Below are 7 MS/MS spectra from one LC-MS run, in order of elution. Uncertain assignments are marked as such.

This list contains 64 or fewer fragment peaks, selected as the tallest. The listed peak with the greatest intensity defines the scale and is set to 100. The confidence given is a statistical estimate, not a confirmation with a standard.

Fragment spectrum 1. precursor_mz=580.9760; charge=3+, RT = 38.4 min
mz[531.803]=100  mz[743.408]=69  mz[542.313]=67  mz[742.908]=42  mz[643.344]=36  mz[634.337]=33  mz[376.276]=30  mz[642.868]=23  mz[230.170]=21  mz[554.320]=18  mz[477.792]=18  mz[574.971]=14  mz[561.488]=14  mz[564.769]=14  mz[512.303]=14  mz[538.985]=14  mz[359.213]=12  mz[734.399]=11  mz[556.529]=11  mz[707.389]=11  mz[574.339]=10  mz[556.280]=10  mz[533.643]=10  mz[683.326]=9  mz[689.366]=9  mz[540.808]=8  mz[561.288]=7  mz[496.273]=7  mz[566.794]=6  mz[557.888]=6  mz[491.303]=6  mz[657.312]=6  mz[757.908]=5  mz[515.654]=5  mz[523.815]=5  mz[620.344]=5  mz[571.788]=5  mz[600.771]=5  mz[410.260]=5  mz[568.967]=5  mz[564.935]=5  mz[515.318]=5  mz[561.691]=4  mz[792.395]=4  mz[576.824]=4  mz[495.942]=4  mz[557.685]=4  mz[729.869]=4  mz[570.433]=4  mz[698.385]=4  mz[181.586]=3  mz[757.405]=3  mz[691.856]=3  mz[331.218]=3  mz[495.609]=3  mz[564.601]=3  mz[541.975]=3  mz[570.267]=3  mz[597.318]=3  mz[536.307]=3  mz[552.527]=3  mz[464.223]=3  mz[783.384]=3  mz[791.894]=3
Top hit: (tmt)-EHTK(tmt)S(ph)EDK(tmt)
Match confidence: 99%
Theoretical neutral mass: 1739.9064 Da | Matched intensity: 30% | Cleavages seen: 7 of 7 | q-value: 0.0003 | Protein: Ubiquitin-like domain-containing protein (PF3D7_0819600, Q8IB31) | Taxon: Plasmodium falciparum
Marked peaks:
mz[531.803]=100 [unassigned]  mz[743.408]=69 [unassigned]  mz[542.313]=67 [unassigned]  mz[742.908]=42 [unassigned]  mz[643.344]=36 [unassigned]  mz[634.337]=33 [b7-H3PO4++]  mz[376.276]=30 [y1]  mz[642.868]=23 [y7-H3PO4++]  mz[230.170]=21 [tag ion]  mz[554.320]=18 [unassigned]  mz[477.792]=18 [b4++]  mz[574.971]=14 [precursor-H2O+++]  mz[561.488]=14 [unassigned]  mz[564.769]=14 [unassigned]  mz[512.303]=14 [b5-H3PO4++]  mz[538.985]=14 [unassigned]  mz[359.213]=12 [b1]  mz[734.399]=11 [unassigned]  mz[556.529]=11 [unassigned]  mz[707.389]=11 [unassigned]  mz[574.339]=10 [y6-H3PO4++]  mz[556.280]=10 [unassigned]  mz[533.643]=10 [unassigned]  mz[683.326]=9 [b7++]  mz[689.366]=9 [y4-H3PO4]  mz[540.808]=8 [unassigned]  mz[561.288]=7 [b5++]  mz[496.273]=7 [b2]  mz[566.794]=6 [unassigned]  mz[557.888]=6 [unassigned]  mz[491.303]=6 [y2]  mz[657.312]=6 [unassigned]  mz[757.908]=5 [unassigned]  mz[515.654]=5 [unassigned]  mz[523.815]=5 [y5-H3PO4++]  mz[620.344]=5 [y3]  mz[571.788]=5 [unassigned]  mz[600.771]=5 [unassigned]  mz[410.260]=5 [unassigned]  mz[568.967]=5 [unassigned]  mz[564.935]=5 [unassigned]  mz[515.318]=5 [unassigned]  mz[561.691]=4 [unassigned]  mz[792.395]=4 [unassigned]  mz[576.824]=4 [b6-H3PO4++]  mz[495.942]=4 [unassigned]  mz[557.685]=4 [unassigned]  mz[729.869]=4 [unassigned]  mz[570.433]=4 [unassigned]  mz[698.385]=4 [unassigned]  mz[181.586]=3 [unassigned]  mz[757.405]=3 [unassigned]  mz[691.856]=3 [y7++]  mz[331.218]=3 [a1]  mz[495.609]=3 [unassigned]  mz[564.601]=3 [unassigned]  mz[541.975]=3 [unassigned]  mz[570.267]=3 [unassigned]  mz[597.318]=3 [b3]  mz[536.307]=3 [unassigned]  mz[552.527]=3 [unassigned]  mz[464.223]=3 [unassigned]  mz[783.384]=3 [unassigned]  mz[791.894]=3 [unassigned]

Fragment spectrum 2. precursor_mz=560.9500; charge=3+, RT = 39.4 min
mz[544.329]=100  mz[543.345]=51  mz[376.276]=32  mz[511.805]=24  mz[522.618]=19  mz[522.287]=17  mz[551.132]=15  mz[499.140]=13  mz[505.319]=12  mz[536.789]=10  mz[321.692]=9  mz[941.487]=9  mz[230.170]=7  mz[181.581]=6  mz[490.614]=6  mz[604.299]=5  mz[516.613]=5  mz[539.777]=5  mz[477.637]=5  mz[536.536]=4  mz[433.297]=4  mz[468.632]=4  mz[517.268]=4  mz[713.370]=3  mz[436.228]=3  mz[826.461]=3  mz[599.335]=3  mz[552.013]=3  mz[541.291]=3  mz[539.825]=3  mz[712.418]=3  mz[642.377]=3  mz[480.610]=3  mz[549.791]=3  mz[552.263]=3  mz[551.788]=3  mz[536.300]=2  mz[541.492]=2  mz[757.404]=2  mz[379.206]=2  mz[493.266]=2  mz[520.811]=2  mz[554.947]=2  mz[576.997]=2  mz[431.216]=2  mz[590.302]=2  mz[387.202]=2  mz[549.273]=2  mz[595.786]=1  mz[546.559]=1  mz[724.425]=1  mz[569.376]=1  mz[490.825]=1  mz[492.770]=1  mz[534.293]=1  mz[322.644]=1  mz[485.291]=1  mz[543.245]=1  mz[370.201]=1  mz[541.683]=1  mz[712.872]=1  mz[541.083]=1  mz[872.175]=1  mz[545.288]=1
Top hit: (tmt)-SVS(ph)NLNDHEK(tmt)
Match confidence: 65%
Other contenders: (tmt)-S(ph)VSNLNDHEK(tmt) (35%)
Protein: Uncharacterized protein PF13_0277 (PF13_0277, Q8IDG7) | Taxon: Plasmodium falciparum
Marked peaks under the best match:
mz[544.329]=100 [unassigned]  mz[543.345]=51 [unassigned]  mz[376.276]=32 [y1]  mz[511.805]=24 [unassigned]  mz[522.618]=19 [unassigned]  mz[522.287]=17 [unassigned]  mz[551.132]=15 [unassigned]  mz[499.140]=13 [unassigned]  mz[505.319]=12 [y2]  mz[536.789]=10 [unassigned]  mz[321.692]=9 [y3++]  mz[941.487]=9 [b7-H3PO4]  mz[230.170]=7 [tag ion]  mz[181.581]=6 [unassigned]  mz[490.614]=6 [unassigned]  mz[604.299]=5 [b9-H3PO4++]  mz[516.613]=5 [unassigned]  mz[539.777]=5 [b8-H3PO4++]  mz[477.637]=5 [unassigned]  mz[536.536]=4 [unassigned]  mz[433.297]=4 [unassigned]  mz[468.632]=4 [unassigned]  mz[517.268]=4 [unassigned]  mz[713.370]=3 [unassigned]  mz[436.228]=3 [y5++]  mz[826.461]=3 [b6-H3PO4]  mz[599.335]=3 [b4-H3PO4]  mz[552.013]=3 [unassigned]  mz[541.291]=3 [unassigned]  mz[539.825]=3 [unassigned]  mz[712.418]=3 [b5-H3PO4]  mz[642.377]=3 [y3]  mz[480.610]=3 [unassigned]  mz[549.791]=3 [y7++]  mz[552.263]=3 [unassigned]  mz[551.788]=3 [unassigned]  mz[536.300]=2 [unassigned]  mz[541.492]=2 [unassigned]  mz[757.404]=2 [y4]  mz[379.206]=2 [y4++]  mz[493.266]=2 [unassigned]  mz[520.811]=2 [unassigned]  mz[554.947]=2 [precursor-H2O+++]  mz[576.997]=2 [unassigned]  mz[431.216]=2 [unassigned]  mz[590.302]=2 [unassigned]  mz[387.202]=2 [unassigned]  mz[549.273]=2 [unassigned]  mz[595.786]=1 [unassigned]  mz[546.559]=1 [unassigned]  mz[724.425]=1 [unassigned]  mz[569.376]=1 [unassigned]  mz[490.825]=1 [unassigned]  mz[492.770]=1 [y6++]  mz[534.293]=1 [unassigned]  mz[322.644]=1 [unassigned]  mz[485.291]=1 [b3-H3PO4]  mz[543.245]=1 [unassigned]  mz[370.201]=1 [y4-H2O++]  mz[541.683]=1 [unassigned]  mz[712.872]=1 [unassigned]  mz[541.083]=1 [unassigned]  mz[872.175]=1 [unassigned]  mz[545.288]=1 [unassigned]

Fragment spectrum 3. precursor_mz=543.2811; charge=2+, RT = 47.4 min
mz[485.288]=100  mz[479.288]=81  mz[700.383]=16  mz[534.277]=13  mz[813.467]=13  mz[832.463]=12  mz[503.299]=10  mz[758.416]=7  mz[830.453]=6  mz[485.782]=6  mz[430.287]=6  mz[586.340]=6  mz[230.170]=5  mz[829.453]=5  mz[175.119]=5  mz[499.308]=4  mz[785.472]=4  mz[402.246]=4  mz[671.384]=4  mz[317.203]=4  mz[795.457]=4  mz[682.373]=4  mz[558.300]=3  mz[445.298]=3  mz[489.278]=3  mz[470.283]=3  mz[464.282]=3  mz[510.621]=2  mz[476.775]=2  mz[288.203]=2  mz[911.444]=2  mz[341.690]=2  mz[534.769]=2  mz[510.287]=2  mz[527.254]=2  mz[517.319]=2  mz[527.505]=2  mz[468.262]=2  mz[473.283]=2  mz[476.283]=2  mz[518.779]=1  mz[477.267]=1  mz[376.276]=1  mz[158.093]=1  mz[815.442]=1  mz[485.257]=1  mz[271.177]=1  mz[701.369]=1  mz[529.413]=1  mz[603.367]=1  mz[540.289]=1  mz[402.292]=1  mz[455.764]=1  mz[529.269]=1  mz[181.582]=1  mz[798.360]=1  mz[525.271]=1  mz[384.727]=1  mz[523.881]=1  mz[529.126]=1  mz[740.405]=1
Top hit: (tmt)-SIS(ph)SNLR
Match confidence: 55%
Other contenders: (tmt)-SISS(ph)NLR (45%)
Protein: diphosphoinositol-pentakisphosphate 1-kinase (PF3D7_1430300, Q8ILG1) | Taxon: Plasmodium falciparum
Marked peaks under the best match:
mz[485.288]=100 [unassigned]  mz[479.288]=81 [unassigned]  mz[700.383]=16 [b5-H3PO4]  mz[534.277]=13 [precursor-H2O++]  mz[813.467]=13 [b6-H3PO4]  mz[832.463]=12 [unassigned]  mz[503.299]=10 [unassigned]  mz[758.416]=7 [unassigned]  mz[830.453]=6 [unassigned]  mz[485.782]=6 [unassigned]  mz[430.287]=6 [b2]  mz[586.340]=6 [b4-H3PO4]  mz[230.170]=5 [tag ion]  mz[829.453]=5 [unassigned]  mz[175.119]=5 [y1]  mz[499.308]=4 [b3-H3PO4]  mz[785.472]=4 [unassigned]  mz[402.246]=4 [y3]  mz[671.384]=4 [y6-H3PO4]  mz[317.203]=4 [b1]  mz[795.457]=4 [unassigned]  mz[682.373]=4 [unassigned]  mz[558.300]=3 [y5-H3PO4]  mz[445.298]=3 [unassigned]  mz[489.278]=3 [y4]  mz[470.283]=3 [unassigned]  mz[464.282]=3 [unassigned]  mz[510.621]=2 [unassigned]  mz[476.775]=2 [unassigned]  mz[288.203]=2 [y2]  mz[911.444]=2 [b6]  mz[341.690]=2 [unassigned]  mz[534.769]=2 [precursor-NH3++]  mz[510.287]=2 [unassigned]  mz[527.254]=2 [unassigned]  mz[517.319]=2 [unassigned]  mz[527.505]=2 [unassigned]  mz[468.262]=2 [unassigned]  mz[473.283]=2 [unassigned]  mz[476.283]=2 [unassigned]  mz[518.779]=1 [unassigned]  mz[477.267]=1 [unassigned]  mz[376.276]=1 [unassigned]  mz[158.093]=1 [y1-NH3]  mz[815.442]=1 [unassigned]  mz[485.257]=1 [unassigned]  mz[271.177]=1 [y2-NH3]  mz[701.369]=1 [unassigned]  mz[529.413]=1 [unassigned]  mz[603.367]=1 [unassigned]  mz[540.289]=1 [unassigned]  mz[402.292]=1 [a2]  mz[455.764]=1 [unassigned]  mz[529.269]=1 [unassigned]  mz[181.582]=1 [unassigned]  mz[798.360]=1 [b5]  mz[525.271]=1 [unassigned]  mz[384.727]=1 [unassigned]  mz[523.881]=1 [unassigned]  mz[529.126]=1 [unassigned]  mz[740.405]=1 [unassigned]

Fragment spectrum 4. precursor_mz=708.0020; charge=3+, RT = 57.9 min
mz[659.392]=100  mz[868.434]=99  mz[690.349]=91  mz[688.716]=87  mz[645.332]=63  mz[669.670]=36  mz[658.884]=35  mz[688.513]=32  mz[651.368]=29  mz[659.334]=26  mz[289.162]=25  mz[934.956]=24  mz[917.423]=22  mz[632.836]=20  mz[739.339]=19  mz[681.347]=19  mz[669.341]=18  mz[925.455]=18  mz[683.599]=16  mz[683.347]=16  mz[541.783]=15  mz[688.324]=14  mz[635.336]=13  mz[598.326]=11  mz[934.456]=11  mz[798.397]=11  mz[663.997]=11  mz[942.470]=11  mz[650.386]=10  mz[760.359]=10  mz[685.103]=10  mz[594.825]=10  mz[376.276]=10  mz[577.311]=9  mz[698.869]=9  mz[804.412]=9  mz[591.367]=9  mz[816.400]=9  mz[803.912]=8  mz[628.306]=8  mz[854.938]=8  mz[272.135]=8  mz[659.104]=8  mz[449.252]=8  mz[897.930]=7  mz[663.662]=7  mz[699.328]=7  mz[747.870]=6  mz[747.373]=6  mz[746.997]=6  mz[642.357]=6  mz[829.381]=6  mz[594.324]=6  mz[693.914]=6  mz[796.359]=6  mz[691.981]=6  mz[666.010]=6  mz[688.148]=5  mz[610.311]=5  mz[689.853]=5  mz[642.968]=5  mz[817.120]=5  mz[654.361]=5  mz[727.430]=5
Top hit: (tmt)-YNAGYQRLS(ph)DNLENR
Match confidence: 99%
Theoretical neutral mass: 2120.9843 Da | Matched intensity: 43% | Cleavages seen: 8 of 14 | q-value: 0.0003 | Protein: RecQ mediated genome instability protein 1 OB-fold domain-containing protein (PF3D7_1015400, Q8IJP1) | Taxon: Plasmodium falciparum
Marked peaks:
mz[659.392]=100 [unassigned]  mz[868.434]=99 [b13-H3PO4++]  mz[690.349]=91 [b10-H3PO4++]  mz[688.716]=87 [unassigned]  mz[645.332]=63 [y5]  mz[669.670]=36 [unassigned]  mz[658.884]=35 [unassigned]  mz[688.513]=32 [unassigned]  mz[651.368]=29 [unassigned]  mz[659.334]=26 [unassigned]  mz[289.162]=25 [y2]  mz[934.956]=24 [unassigned]  mz[917.423]=22 [b13++]  mz[632.836]=20 [b9-H3PO4++]  mz[739.339]=19 [b10++]  mz[681.347]=19 [unassigned]  mz[669.341]=18 [unassigned]  mz[925.455]=18 [b14-H3PO4++]  mz[683.599]=16 [unassigned]  mz[683.347]=16 [unassigned]  mz[541.783]=15 [b7++]  mz[688.324]=14 [unassigned]  mz[635.336]=13 [b4]  mz[598.326]=11 [b8++]  mz[934.456]=11 [unassigned]  mz[798.397]=11 [b5]  mz[663.997]=11 [unassigned]  mz[942.470]=11 [y8-H3PO4]  mz[650.386]=10 [unassigned]  mz[760.359]=10 [y6]  mz[685.103]=10 [unassigned]  mz[594.825]=10 [unassigned]  mz[376.276]=10 [unassigned]  mz[577.311]=9 [unassigned]  mz[698.869]=9 [unassigned]  mz[804.412]=9 [b12-H3PO4++ 13C]  mz[591.367]=9 [unassigned]  mz[816.400]=9 [y14-H3PO4++]  mz[803.912]=8 [b12-H3PO4++]  mz[628.306]=8 [y5-NH3]  mz[854.938]=8 [unassigned]  mz[272.135]=8 [y2-NH3]  mz[659.104]=8 [unassigned]  mz[449.252]=8 [unassigned]  mz[897.930]=7 [unassigned]  mz[663.662]=7 [unassigned]  mz[699.328]=7 [unassigned]  mz[747.870]=6 [b11-H3PO4++ 13C]  mz[747.373]=6 [b11-H3PO4++]  mz[746.997]=6 [unassigned]  mz[642.357]=6 [unassigned]  mz[829.381]=6 [y7-H3PO4]  mz[594.324]=6 [unassigned]  mz[693.914]=6 [unassigned]  mz[796.359]=6 [b11++]  mz[691.981]=6 [unassigned]  mz[666.010]=6 [unassigned]  mz[688.148]=5 [unassigned]  mz[610.311]=5 [unassigned]  mz[689.853]=5 [unassigned]  mz[642.968]=5 [unassigned]  mz[817.120]=5 [unassigned]  mz[654.361]=5 [unassigned]  mz[727.430]=5 [unassigned]

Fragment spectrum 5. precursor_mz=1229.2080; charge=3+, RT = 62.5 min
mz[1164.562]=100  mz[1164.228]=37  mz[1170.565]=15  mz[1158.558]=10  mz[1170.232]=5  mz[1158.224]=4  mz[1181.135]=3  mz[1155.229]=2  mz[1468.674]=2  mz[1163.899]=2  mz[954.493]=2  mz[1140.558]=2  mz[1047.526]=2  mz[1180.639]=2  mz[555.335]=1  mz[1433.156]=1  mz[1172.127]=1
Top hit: (tmt)-EIT(ph)AS(ph)EEEEGEGEGEREGEEEEEK(tmt)K(tmt)
Match confidence: 60%
Marked peaks:
mz[1164.562]=100 [unassigned]  mz[1164.228]=37 [unassigned]  mz[1170.565]=15 [unassigned]  mz[1158.558]=10 [unassigned]  mz[1170.232]=5 [unassigned]  mz[1158.224]=4 [unassigned]  mz[1181.135]=3 [unassigned]  mz[1155.229]=2 [unassigned]  mz[1468.674]=2 [unassigned]  mz[1163.899]=2 [unassigned]  mz[954.493]=2 [unassigned]  mz[1140.558]=2 [unassigned]  mz[1047.526]=2 [unassigned]  mz[1180.639]=2 [unassigned]  mz[555.335]=1 [b3-H3PO4]  mz[1433.156]=1 [unassigned]  mz[1172.127]=1 [unassigned]

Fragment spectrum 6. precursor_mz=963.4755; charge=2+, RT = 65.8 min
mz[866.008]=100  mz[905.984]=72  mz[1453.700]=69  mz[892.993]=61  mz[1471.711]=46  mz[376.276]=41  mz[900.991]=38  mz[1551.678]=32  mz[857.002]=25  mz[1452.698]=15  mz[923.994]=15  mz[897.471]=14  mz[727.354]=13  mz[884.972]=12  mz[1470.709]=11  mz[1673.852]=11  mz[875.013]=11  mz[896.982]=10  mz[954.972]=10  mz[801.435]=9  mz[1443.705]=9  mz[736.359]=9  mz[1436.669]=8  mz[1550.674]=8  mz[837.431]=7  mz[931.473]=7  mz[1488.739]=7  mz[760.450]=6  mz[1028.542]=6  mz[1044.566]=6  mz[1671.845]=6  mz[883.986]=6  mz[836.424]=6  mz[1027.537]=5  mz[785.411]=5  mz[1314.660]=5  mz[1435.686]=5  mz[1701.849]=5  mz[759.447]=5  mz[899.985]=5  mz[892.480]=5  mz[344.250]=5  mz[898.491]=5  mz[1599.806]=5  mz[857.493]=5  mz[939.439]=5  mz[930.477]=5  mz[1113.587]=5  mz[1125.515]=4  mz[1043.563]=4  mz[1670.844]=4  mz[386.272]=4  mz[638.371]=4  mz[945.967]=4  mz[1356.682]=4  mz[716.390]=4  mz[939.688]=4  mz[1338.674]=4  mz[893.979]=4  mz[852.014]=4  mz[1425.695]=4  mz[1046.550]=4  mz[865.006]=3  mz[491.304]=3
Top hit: (tmt)-RESNS(ph)IEYFDK(tmt)
Match confidence: 95%
Theoretical neutral mass: 1924.9338 Da | Matched intensity: 15% | Cleavages seen: 8 of 10 | Protein: Vacuolar protein sorting-associated protein 9, putative (PF3D7_0815800, Q8IAZ5) | Taxon: Plasmodium falciparum
Marked peaks:
mz[866.008]=100 [unassigned]  mz[905.984]=72 [unassigned]  mz[1453.700]=69 [unassigned]  mz[892.993]=61 [unassigned]  mz[1471.711]=46 [unassigned]  mz[376.276]=41 [y1]  mz[900.991]=38 [unassigned]  mz[1551.678]=32 [unassigned]  mz[857.002]=25 [unassigned]  mz[1452.698]=15 [b10-H3PO4]  mz[923.994]=15 [unassigned]  mz[897.471]=14 [unassigned]  mz[727.354]=13 [unassigned]  mz[884.972]=12 [unassigned]  mz[1470.709]=11 [unassigned]  mz[1673.852]=11 [unassigned]  mz[875.013]=11 [unassigned]  mz[896.982]=10 [unassigned]  mz[954.972]=10 [unassigned]  mz[801.435]=9 [y4]  mz[1443.705]=9 [unassigned]  mz[736.359]=9 [unassigned]  mz[1436.669]=8 [unassigned]  mz[1550.674]=8 [b10]  mz[837.431]=7 [unassigned]  mz[931.473]=7 [unassigned]  mz[1488.739]=7 [unassigned]  mz[760.450]=6 [unassigned]  mz[1028.542]=6 [b7-H3PO4 13C]  mz[1044.566]=6 [unassigned]  mz[1671.845]=6 [unassigned]  mz[883.986]=6 [unassigned]  mz[836.424]=6 [unassigned]  mz[1027.537]=5 [b7-H3PO4]  mz[785.411]=5 [b5-H3PO4]  mz[1314.660]=5 [unassigned]  mz[1435.686]=5 [unassigned]  mz[1701.849]=5 [unassigned]  mz[759.447]=5 [unassigned]  mz[899.985]=5 [unassigned]  mz[892.480]=5 [unassigned]  mz[344.250]=5 [unassigned]  mz[898.491]=5 [b6-H3PO4]  mz[1599.806]=5 [unassigned]  mz[857.493]=5 [unassigned]  mz[939.439]=5 [unassigned]  mz[930.477]=5 [y5]  mz[1113.587]=5 [unassigned]  mz[1125.515]=4 [b7]  mz[1043.563]=4 [y6]  mz[1670.844]=4 [unassigned]  mz[386.272]=4 [b1]  mz[638.371]=4 [y3]  mz[945.967]=4 [unassigned]  mz[1356.682]=4 [unassigned]  mz[716.390]=4 [b4]  mz[939.688]=4 [unassigned]  mz[1338.674]=4 [unassigned]  mz[893.979]=4 [unassigned]  mz[852.014]=4 [unassigned]  mz[1425.695]=4 [unassigned]  mz[1046.550]=4 [unassigned]  mz[865.006]=3 [unassigned]  mz[491.304]=3 [y2]

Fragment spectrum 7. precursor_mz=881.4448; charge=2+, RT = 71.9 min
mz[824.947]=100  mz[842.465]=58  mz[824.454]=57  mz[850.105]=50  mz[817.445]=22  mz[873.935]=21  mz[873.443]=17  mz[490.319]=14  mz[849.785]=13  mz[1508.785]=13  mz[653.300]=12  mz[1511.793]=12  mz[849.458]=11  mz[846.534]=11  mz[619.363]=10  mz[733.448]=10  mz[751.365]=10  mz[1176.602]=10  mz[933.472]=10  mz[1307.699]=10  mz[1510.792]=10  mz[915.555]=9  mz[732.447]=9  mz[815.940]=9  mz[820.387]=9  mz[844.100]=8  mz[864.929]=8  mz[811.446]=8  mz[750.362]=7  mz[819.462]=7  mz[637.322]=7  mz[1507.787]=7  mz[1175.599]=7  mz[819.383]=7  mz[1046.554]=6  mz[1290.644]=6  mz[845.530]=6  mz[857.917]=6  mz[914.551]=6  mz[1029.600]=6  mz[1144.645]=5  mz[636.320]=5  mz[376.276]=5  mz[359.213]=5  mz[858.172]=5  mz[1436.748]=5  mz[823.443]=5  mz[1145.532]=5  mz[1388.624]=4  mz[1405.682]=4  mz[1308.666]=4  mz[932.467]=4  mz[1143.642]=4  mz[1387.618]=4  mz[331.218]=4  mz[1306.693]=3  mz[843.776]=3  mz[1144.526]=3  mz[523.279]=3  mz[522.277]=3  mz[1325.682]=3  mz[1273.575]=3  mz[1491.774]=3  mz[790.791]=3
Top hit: (tmt)-EYNNS(ph)IIENK(tmt)
Match confidence: 90%
Theoretical neutral mass: 1760.8752 Da | Matched intensity: 12% | Cleavages seen: 9 of 9 | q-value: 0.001 | Protein: WD repeat-containing protein, putative (PF3D7_1410300, Q8ILZ2) | Taxon: Plasmodium falciparum
Marked peaks:
mz[824.947]=100 [unassigned]  mz[842.465]=58 [unassigned]  mz[824.454]=57 [unassigned]  mz[850.105]=50 [unassigned]  mz[817.445]=22 [unassigned]  mz[873.935]=21 [unassigned]  mz[873.443]=17 [unassigned]  mz[490.319]=14 [y2]  mz[849.785]=13 [unassigned]  mz[1508.785]=13 [unassigned]  mz[653.300]=12 [unassigned]  mz[1511.793]=12 [unassigned]  mz[849.458]=11 [unassigned]  mz[846.534]=11 [unassigned]  mz[619.363]=10 [y3]  mz[733.448]=10 [unassigned]  mz[751.365]=10 [unassigned]  mz[1176.602]=10 [unassigned]  mz[933.472]=10 [unassigned]  mz[1307.699]=10 [unassigned]  mz[1510.792]=10 [unassigned]  mz[915.555]=9 [unassigned]  mz[732.447]=9 [y4]  mz[815.940]=9 [unassigned]  mz[820.387]=9 [unassigned]  mz[844.100]=8 [unassigned]  mz[864.929]=8 [unassigned]  mz[811.446]=8 [unassigned]  mz[750.362]=7 [b4]  mz[819.462]=7 [unassigned]  mz[637.322]=7 [unassigned]  mz[1507.787]=7 [unassigned]  mz[1175.599]=7 [unassigned]  mz[819.383]=7 [b5-H3PO4]  mz[1046.554]=6 [unassigned]  mz[1290.644]=6 [unassigned]  mz[845.530]=6 [y5]  mz[857.917]=6 [unassigned]  mz[914.551]=6 [y6-H3PO4]  mz[1029.600]=6 [unassigned]  mz[1144.645]=5 [unassigned]  mz[636.320]=5 [b3]  mz[376.276]=5 [y1]  mz[359.213]=5 [b1]  mz[858.172]=5 [unassigned]  mz[1436.748]=5 [unassigned]  mz[823.443]=5 [unassigned]  mz[1145.532]=5 [unassigned]  mz[1388.624]=4 [unassigned]  mz[1405.682]=4 [unassigned]  mz[1308.666]=4 [unassigned]  mz[932.467]=4 [b6-H3PO4]  mz[1143.642]=4 [unassigned]  mz[1387.618]=4 [unassigned]  mz[331.218]=4 [a1]  mz[1306.693]=3 [unassigned]  mz[843.776]=3 [unassigned]  mz[1144.526]=3 [unassigned]  mz[523.279]=3 [unassigned]  mz[522.277]=3 [b2]  mz[1325.682]=3 [unassigned]  mz[1273.575]=3 [unassigned]  mz[1491.774]=3 [unassigned]  mz[790.791]=3 [unassigned]

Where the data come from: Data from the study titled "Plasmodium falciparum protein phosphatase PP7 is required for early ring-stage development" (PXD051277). Origin (species): Plasmodium falciparum 3D7. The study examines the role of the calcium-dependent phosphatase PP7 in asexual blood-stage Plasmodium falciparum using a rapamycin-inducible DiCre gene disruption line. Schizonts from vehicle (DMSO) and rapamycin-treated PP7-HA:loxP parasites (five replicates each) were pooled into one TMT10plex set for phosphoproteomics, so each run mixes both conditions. Digestion enzyme: trypsin. Which instrument and fragmentation? Orbitrap Eclipse and CID.